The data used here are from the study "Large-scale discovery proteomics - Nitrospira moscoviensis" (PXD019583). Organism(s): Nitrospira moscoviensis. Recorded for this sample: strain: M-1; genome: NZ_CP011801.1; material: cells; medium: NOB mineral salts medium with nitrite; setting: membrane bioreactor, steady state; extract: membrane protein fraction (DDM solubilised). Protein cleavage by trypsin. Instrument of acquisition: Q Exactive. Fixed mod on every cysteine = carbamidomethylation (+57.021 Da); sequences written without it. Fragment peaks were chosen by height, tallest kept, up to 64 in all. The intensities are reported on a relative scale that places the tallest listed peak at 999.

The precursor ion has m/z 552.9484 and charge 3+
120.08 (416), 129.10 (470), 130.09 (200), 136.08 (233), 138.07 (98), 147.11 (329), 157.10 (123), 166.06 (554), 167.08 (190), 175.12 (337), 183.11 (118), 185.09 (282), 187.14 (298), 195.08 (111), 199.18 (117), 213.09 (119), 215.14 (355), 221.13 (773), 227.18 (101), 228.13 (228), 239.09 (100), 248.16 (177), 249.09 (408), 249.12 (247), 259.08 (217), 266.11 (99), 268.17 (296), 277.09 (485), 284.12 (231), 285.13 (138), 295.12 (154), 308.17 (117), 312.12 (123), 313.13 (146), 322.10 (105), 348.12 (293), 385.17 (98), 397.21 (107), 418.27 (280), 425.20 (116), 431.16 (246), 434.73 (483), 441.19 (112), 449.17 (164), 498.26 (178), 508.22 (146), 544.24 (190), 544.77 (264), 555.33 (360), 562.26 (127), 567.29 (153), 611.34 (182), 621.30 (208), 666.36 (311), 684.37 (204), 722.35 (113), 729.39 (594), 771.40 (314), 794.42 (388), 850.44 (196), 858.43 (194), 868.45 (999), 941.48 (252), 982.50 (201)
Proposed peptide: M(ox)EATLLNPSEHGLTK [high, 99%]
Modifications: oxidation on M1
Mass error: +2.7 ppm
Matched intensity: 50%
Backbone bonds with an ion: 12 of 14
Source protein: Small ribosomal subunit protein uS2 (rpsB, A0A0K2GB56)
Location: 117-131
Observed mass: 1655.823 Da
Stretches of unproven order: M1-E2, G12-L13
Annotated peaks:
* 868.45 = y8
* 277.09 = b2
* 434.73 = y8++
* 129.10 = y1-H2O
* 249.09 = a2
* 555.33 = y5
* 147.11 = y1
* 771.40 = y7
* 666.36 = y6-H2O
* 348.12 = b3
* 418.27 = y4
* 431.16 = b4-H2O
* 284.12 = b3-CH4SO
* 259.08 = b2-H2O
* 621.30 = PSEHGL internal
* 684.37 = y6
* 982.50 = y9
* 130.09 = y1-NH3
* 850.44 = y8-H2O
* 544.24 = b5-H2O
* 611.34 = b6-CH4SO
* 498.26 = b5-CH4SO
* 248.16 = y2
* 449.17 = b4
* 508.22 = PSEHG internal
* 562.26 = b5
* 213.09 = b2-CH4SO
* 308.17 = HGL internal
* 385.17 = b4-CH4SO